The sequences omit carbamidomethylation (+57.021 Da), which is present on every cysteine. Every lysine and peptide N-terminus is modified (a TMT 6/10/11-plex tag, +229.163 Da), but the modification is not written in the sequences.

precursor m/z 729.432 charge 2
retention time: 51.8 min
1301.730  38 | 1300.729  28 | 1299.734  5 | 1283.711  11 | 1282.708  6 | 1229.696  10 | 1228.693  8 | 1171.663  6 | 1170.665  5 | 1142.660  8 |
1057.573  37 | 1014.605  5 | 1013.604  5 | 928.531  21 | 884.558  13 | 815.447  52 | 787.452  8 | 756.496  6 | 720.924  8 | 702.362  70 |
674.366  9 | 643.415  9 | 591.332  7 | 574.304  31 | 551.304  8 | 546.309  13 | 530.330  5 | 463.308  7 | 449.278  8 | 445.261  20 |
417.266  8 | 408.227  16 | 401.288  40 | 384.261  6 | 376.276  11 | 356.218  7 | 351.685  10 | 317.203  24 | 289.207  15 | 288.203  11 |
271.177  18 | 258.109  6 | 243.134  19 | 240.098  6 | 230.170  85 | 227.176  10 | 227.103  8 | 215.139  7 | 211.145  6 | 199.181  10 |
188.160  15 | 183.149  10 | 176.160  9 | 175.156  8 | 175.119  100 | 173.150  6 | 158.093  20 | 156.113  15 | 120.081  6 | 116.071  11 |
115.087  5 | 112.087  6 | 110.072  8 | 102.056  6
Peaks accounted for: E immonium at 102.056, R-NH3 immonium at 112.087, y(1)-NH3 at 158.093, y(1) at 175.119, internal IL-CO at 199.181, internal LE-CO at 215.139, internal IL at 227.176, cleaved tag at 230.170, internal QE-H2O at 240.098, internal LE at 243.134, internal QE at 258.109, y(2)-NH3 at 271.177, y(2) at 288.203, a(1) at 289.207, b(1) at 317.203, internal ILE at 356.218, y(3)-NH3 at 384.261, y(3) at 401.288, a(2) at 417.266, b(2) at 445.261, y(4) at 530.330, a(3) at 546.309, b(3) at 574.304, y(5) at 643.415, a(4) at 674.366, b(4) at 702.362, prec-NH3++ at 720.924, y(6) at 756.496, a(5) at 787.452, b(5) at 815.447, y(7) at 884.558, b(6) at 928.531, y(8) at 1013.604, y(8) M+1 at 1014.605, b(7) at 1057.573, a(8) at 1142.660, b(8) at 1170.665, b(8) M+1 at 1171.663
Top hit: SQEQILEILR
Assignment confidence: 0.99
Molecular formula: C61[13C]4H113N16[15N]O20; Explained intensity: 72%; Bonds covered: 9 of 9; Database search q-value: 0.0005; Taxon: Mus musculus; Neutral mass: 1456.849 Da

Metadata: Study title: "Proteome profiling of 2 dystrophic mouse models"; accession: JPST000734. The sample is from Mus musculus. The sample: strain: C57BL/6 background; material: tibialis anterior muscle; health: mixed: healthy and Duchenne muscular dystrophy models; multiplexed genotypes: wild type, mdx, mdx52 (3 mice each); fraction: IEF fraction 47. The protease used was trypsin. Mass spectrometer: Q Exactive. Fragmentation method: HCD.